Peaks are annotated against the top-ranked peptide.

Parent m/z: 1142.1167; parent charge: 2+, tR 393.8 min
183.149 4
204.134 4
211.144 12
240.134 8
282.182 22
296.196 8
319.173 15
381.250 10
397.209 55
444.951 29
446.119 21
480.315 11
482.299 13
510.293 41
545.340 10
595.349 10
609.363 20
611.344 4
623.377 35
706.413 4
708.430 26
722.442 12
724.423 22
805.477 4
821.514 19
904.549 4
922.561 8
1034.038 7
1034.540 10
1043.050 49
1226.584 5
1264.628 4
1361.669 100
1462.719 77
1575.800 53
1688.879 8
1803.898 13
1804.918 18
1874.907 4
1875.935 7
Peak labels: internal PL-CO (183.149); internal PL (211.144); internal PLA (282.182); b3 (296.196); y3 (319.173); internal VPLA (381.250); internal PLAD (397.209); b5 (480.315); internal PLADI (510.293); y5 (545.340); b6 (595.349); internal PLADII (623.377); b7 (708.430); b8 (821.514); b9-H2O (904.549); b9 (922.561); y19-H2O^2 (1034.038); y19-NH3^2 (1034.540); y19^2 (1043.050); y11 (1264.628); y12 (1361.669); y13 (1462.719); y14 (1575.800); y15 (1688.879); y16 (1803.898)
Peptide call: VVPLADIITPN(deam)QFEAELLSGR
Confidence in the match: favoured
Competing matches: VVPLADIITPNQ(deam)FEAELLSGR [outside chance]
The site of the modification is ambiguous.
Taxon: Homo sapiens

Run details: The sample is from Homo sapiens. Experimental condition: extract: multidrug inhibitor bead kinase enrichment; method: 2 m monolithic silica-C18 column, Q Exactive. Proteolysis: trypsin. MS/MS fragmentation: HCD.